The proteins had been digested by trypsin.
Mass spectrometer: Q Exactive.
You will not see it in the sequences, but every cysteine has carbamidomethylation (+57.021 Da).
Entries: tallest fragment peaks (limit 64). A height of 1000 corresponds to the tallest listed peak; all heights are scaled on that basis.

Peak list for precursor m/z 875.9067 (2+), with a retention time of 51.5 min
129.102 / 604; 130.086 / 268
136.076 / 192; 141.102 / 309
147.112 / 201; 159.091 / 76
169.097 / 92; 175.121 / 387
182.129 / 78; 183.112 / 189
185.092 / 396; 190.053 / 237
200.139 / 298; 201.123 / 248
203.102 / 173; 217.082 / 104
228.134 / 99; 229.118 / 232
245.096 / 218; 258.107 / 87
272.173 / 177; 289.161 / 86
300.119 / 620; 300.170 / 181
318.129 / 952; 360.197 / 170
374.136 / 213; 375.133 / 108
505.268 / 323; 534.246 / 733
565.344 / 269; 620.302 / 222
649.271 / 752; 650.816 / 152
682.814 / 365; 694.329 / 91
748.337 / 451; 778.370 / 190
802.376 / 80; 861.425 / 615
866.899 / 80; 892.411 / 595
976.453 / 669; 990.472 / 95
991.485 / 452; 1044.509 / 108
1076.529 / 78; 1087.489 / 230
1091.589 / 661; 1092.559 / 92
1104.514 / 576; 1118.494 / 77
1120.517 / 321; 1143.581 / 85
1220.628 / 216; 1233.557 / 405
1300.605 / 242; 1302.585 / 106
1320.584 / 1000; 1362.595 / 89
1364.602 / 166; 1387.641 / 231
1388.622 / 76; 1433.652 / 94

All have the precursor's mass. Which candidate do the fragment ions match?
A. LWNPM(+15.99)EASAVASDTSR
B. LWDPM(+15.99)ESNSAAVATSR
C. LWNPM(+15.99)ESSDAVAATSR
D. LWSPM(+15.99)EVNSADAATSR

D
b and y ions matched: 3 for A, 3 for B, 4 for C and 11 for D.

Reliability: 99%
Annotation:
159.091,imm W
175.121,y1
258.107,ADA internal
272.173,a2
300.170,b2
374.136,PM(+15.99)E internal
505.268,y5
620.302,y6
650.816,y13-CH4SO²⁺
682.814,y13²⁺
778.370,y8
866.899,parent-H2O²⁺
892.411,y9
991.485,y10
1120.517,y11
1364.602,y13
1387.641,y14-CH4SO
1388.622,b13
1433.652,y14-H2O